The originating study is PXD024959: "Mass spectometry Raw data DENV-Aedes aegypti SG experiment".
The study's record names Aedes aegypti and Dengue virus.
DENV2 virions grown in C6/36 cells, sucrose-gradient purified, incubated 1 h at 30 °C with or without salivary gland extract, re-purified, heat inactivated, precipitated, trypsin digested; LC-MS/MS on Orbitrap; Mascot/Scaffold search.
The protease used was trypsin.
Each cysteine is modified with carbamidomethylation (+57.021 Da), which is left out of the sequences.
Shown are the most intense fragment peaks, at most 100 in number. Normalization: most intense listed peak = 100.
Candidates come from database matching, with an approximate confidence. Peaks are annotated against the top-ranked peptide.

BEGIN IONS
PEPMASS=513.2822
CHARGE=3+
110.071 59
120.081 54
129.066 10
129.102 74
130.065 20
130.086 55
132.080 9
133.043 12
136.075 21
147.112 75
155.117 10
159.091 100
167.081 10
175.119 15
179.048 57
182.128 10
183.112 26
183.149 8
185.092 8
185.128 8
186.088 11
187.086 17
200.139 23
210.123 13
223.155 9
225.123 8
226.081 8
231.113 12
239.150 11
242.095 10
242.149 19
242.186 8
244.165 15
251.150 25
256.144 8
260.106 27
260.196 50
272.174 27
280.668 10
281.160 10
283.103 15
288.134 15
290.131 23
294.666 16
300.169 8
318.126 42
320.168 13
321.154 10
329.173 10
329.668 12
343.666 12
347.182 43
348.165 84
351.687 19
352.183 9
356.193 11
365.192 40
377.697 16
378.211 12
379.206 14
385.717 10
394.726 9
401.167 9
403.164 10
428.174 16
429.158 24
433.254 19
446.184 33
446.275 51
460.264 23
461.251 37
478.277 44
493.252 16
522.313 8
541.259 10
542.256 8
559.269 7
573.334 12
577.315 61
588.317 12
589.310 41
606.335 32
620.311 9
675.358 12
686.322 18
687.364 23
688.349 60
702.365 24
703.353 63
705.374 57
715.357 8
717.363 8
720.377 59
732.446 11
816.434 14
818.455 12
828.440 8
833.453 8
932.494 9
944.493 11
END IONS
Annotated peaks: y(1) +K = 147.112, y(2) +I = 260.196, y(3) +W = 446.275, y(4) +M = 577.315, y(5) +Q = 705.374, y(6) +I = 818.455, y(7) +N = 932.494, b(3) +QVH = 365.192, b(4) +L = 478.277, b(5) +Q = 606.335, b(6) +N = 720.377, b(7) +I = 833.453, y(1)-H2O = 129.102, y(1)-NH3 = 130.086, y(2)-H2O = 242.186, y(5)-NH3 = 688.349, b(2)-H2O = 210.123, b(3)-H2O = 347.182, b(3)-NH3 = 348.165, b(4)-H2O = 460.264, b(4)-NH3 = 461.251, b(5)-NH3 = 589.310, b(5)-H2O++ = 294.666, b(6)-H2O = 702.365, b(6)-NH3 = 703.353, b(6)-H2O++ = 351.687, b(7)-NH3 = 816.434, b(8)-NH3 = 944.493, b(11)-H2O++ = 687.364, a(2) = 200.139, internal-HL-CO = 223.155, internal-LQ = 242.149, internal-HL = 251.150, internal-QM = 260.106, internal-WI-CO = 272.174, internal-MW-CO = 290.131, internal-WI = 300.169, internal-MW = 318.126, internal-LQN = 356.193, internal-HLQ = 379.206, internal-QMW = 446.184, internal-HLQN = 493.252, internal-IQMW = 559.269, imm(H) = 110.071, imm(W) = 159.091
Proposed peptide: QVHLQNIQMWIK
Confidence: confident
Other contenders: n/a
Elemental formula: C70H112N20O17S
Error: +0.8 ppm
Bond coverage: 9 of 11
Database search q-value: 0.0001